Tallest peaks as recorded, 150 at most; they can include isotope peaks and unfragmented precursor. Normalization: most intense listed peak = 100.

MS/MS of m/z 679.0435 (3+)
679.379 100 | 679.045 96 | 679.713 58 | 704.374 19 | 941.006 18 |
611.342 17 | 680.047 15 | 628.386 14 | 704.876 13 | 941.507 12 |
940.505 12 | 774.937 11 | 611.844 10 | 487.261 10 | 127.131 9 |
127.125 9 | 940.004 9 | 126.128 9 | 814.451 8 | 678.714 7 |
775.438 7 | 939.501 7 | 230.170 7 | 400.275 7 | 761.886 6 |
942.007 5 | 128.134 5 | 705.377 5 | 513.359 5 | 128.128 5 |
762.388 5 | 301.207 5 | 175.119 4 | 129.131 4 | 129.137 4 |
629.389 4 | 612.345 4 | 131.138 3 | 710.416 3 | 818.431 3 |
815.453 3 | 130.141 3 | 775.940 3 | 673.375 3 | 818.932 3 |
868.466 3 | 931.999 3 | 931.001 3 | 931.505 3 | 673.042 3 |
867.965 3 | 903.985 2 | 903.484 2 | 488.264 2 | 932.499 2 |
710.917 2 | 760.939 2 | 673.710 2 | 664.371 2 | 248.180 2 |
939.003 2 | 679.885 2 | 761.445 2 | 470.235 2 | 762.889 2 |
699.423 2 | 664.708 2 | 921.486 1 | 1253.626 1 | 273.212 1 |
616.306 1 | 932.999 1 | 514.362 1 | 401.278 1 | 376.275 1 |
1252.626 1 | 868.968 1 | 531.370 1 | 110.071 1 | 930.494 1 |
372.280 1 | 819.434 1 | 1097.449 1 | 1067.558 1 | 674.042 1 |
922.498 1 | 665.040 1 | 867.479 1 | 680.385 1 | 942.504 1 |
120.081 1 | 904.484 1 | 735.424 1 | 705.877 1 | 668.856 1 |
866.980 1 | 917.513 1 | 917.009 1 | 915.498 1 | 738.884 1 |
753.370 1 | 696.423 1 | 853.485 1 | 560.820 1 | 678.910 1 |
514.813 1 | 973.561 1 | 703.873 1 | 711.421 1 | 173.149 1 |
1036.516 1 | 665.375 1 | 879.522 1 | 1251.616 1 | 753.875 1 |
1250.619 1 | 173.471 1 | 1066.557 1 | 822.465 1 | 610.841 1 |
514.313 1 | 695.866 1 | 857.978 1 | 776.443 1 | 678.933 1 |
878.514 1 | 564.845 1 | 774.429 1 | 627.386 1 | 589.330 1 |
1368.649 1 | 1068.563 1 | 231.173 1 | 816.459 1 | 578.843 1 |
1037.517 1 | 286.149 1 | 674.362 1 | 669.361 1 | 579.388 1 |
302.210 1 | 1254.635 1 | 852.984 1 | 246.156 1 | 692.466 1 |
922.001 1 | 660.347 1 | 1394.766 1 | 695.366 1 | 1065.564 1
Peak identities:
p^3 13C 679.379
p^3 679.045
p^3 13C2 679.713
y10^2 704.374
y8^2 611.342
p^3 13C3 680.047
b4 628.386
y10^2 13C 704.876
b10^2 774.937
y8^2 13C 611.844
y4 487.261
reporter ion 127.131
reporter ion 127.125
reporter ion 126.128
b6 814.451
b10^2 13C 775.438
tag ion 230.170
b2 400.275
y11^2 761.886
reporter ion 128.134
y10^2 13C2 705.377
b3 513.359
reporter ion 128.128
y11^2 13C 762.388
b1 301.207
y1 175.119
reporter ion 129.131
reporter ion 129.137
b4 13C 629.389
y8^2 13C2 612.345
reporter ion 131.138
b9^2 710.416
y12^2 818.431
b6 13C 815.453
reporter ion 130.141
b10^2 13C2 775.940
p-H2O^3 13C 673.375
y12^2 13C 818.932
y13^2 13C 868.466
b13^2 13C2 931.999
b13^2 931.001
b13^2 13C 931.505
p-H2O^3 673.042
y13^2 867.965
y4 13C 488.264
b13^2 13C3 932.499
b9^2 13C 710.917
p-H2O^3 13C2 673.710
y4-NH3 470.235
y11^2 13C2 762.889
b5 699.423
a1 273.212
y5 616.306
b3 13C 514.362
b2 13C 401.278
y13^2 13C2 868.968
a2 372.280
y12^2 13C2 819.434
p-H2O^3 13C3 674.042
b13-H2O^2 13C 922.498
b12^2 13C 867.479
imm F 120.081
int. TFK(+229.16)E 735.424
y10^2 13C3 705.877
y9^2 668.856
b12^2 866.980
b7 915.498
y11-NH3^2 753.370
y7^2 560.820
y6 973.561
b9^2 13C2 711.421
y11-NH3^2 13C 753.875
y10-NH3^2 695.866
b12-H2O^2 857.978
b10^2 13C3 776.443
tag ion 13C 231.173
b6 13C2 816.459
y2-NH3 286.149
y9^2 13C 669.361
b1 13C 302.210
b13-H2O^2 922.001
y9-NH3^2 660.347
y10-H2O^2 695.366
Best hit: (+229.16)-AVIN(+0.98)ADTFK(+229.16)EPSQR 0.99
Mass error: -3.2 ppm
Explained intensity: 81%
Source protein: 60S ribosomal protein L27 (CTHT_0002720, G0RZE9)
Protein's organism: Chaetomium thermophilum
Residues the ladder does not order: P11-S12

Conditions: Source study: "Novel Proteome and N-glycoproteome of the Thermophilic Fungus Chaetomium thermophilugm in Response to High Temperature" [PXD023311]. The sample material stems from Thermochaetoides thermophila. Experimental condition: strain: CGMCC 3.17990; material: mycelium; medium: CCM medium; time: 3 days growth; temperature: 30, 50 and 55 °C mixed in one TMT set; fraction: 16. Enzyme: trypsin. Fragment spectra were generated by HCD and measured on Q Exactive Plus.